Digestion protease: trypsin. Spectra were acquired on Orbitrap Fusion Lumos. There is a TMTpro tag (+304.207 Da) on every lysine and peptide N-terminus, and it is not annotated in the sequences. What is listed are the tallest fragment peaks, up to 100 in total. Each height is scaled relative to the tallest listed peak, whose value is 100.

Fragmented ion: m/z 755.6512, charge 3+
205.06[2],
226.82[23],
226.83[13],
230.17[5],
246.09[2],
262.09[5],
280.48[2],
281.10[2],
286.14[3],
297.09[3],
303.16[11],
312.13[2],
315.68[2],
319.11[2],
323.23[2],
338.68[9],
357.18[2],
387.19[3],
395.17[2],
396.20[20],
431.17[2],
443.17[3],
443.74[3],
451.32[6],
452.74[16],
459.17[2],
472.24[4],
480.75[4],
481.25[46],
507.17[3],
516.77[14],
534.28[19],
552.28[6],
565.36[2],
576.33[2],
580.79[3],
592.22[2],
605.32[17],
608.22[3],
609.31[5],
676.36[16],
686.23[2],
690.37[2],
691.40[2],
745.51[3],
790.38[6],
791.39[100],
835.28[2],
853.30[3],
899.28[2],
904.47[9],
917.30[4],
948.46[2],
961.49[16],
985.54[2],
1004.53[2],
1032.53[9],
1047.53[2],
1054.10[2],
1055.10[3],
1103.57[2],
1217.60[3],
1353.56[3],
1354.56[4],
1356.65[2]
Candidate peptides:
  NDAADLGAAGGMGGM[Oxidation]GGMGGM[Oxidation]M, 0.30
  NDAADLGAAGGMGGMGGM[Oxidation]GGM[Oxidation]M, 0.30
  NDAADLGAAGGMGGM[Oxidation]GGM[Oxidation]GGMM, 0.30
Positional isomers that this scan does not fully resolve.
Fragment annotation for the leading candidate:
ion	m/z
y2	297.09
y10	917.30
b2	534.28
b3	605.32
b4	676.36
b5	791.39
b6	904.47
b7	961.49
b8	1032.53
b9	1103.57
b11	1217.60
y7-64	592.22
y10-64	853.30
internal GM[Oxidation]	205.06
internal GGM	246.09
internal GGM[Oxidation]	262.09
internal DLG	286.14
internal GGM[Oxidation]G	319.11
internal ADLG	357.18